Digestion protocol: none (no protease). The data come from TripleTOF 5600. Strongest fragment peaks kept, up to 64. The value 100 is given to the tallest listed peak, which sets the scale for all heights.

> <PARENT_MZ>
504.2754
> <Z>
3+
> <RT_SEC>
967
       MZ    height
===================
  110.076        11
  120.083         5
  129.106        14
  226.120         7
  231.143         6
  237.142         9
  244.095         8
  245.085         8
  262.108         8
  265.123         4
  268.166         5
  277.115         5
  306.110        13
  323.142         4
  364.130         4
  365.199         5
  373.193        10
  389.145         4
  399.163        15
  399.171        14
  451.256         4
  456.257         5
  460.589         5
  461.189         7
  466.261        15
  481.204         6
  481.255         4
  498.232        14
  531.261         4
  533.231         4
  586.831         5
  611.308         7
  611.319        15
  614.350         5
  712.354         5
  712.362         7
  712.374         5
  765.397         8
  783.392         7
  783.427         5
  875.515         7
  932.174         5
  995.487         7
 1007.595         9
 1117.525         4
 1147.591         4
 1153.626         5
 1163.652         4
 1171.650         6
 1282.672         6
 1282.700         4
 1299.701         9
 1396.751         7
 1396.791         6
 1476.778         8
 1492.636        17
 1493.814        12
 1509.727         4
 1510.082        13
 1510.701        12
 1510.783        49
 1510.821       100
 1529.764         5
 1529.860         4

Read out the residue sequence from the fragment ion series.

Neutral precursor mass: 1509.804 Da, from m/z 504.2754 at charge 3+.

From a start of water plus a proton (19.018), the y ions read from the C-terminal end:
y2 262.108: +243.090 = a gap consistent with D + Q, or E + N, or G + W
y3 399.163: +137.055 = H
y4 498.232: +99.069 = V
y5 611.319: +113.087 = L/I
y6 712.362: +101.043 = T
y7 783.392: +71.030 = A
y? 1171.650: +388.258 = an unassigned stretch
y? 1299.701: +128.051 = Q
y? 1396.751: +97.050 = P
What is left from the last y ion to MH+: 114.06 = N

Sequence with mass gaps: NPQ<gap 388.258>ATLVH<gap 243.090>. Read L as L or I.

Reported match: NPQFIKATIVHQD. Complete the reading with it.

388.258: FIK, 388.247 by calculation
243.090: QD, 243.086 by calculation
The peptide's calculated mass is 1509.794 Da.

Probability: 99%
Matched peaks:
immonium F: 120.08
y2-H2O: 244.10
y2-NH3: 245.09
y2: 262.11
b3-NH3: 323.14
int(VHQ): 365.20
int(PQF): 373.19
y3: 399.16
y8 2+: 456.26
y12 3+: 466.26
y4-NH3: 481.20
y4: 498.23
y5: 611.32
y6: 712.36
y7-H2O: 765.40
y7: 783.39
y10-H2O: 1153.63
y10: 1171.65
y11-NH3: 1282.67
y11: 1299.70
y12: 1396.75
parent: 1510.82